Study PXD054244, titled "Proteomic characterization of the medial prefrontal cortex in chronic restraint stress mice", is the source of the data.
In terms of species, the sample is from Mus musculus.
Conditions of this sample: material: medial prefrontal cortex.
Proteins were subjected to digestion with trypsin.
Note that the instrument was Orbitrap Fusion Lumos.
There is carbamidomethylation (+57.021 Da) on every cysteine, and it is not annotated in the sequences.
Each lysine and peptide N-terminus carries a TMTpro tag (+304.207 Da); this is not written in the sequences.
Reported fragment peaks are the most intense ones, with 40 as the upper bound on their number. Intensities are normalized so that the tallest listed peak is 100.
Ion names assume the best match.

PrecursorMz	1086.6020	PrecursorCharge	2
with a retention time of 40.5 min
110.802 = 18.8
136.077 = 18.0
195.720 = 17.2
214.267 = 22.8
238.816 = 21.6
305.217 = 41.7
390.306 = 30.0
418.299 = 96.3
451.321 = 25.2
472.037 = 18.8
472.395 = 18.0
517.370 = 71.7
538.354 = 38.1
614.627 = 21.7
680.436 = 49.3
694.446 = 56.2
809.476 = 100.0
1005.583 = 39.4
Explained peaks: 451.321 is y1 +K, 538.354 is y2 +S, 694.446 is y4 +GV, 1005.583 is y7 +PVD, 418.299 is b1 +L, 517.370 is b2 +V, 680.436 is b3 +Y, 809.476 is b4 +E, 390.306 is a1, 136.077 is imm(Y), 305.217 is intact tag
Best candidate: LVYEPCTPVDGVSK (confidence 0.99)
Mods: only the fixed ones | Calculated mass: 2171.1793 Da | Matched intensity: 80% | Cleavages seen: 8 of 13 | Protein match: Protein sidekick-2 (Sdk2, Q6V4S5) | Location: 1763-1776 | Taxon: Mus musculus | Order taken from the database: P5-T7, P8-D10, G11-V12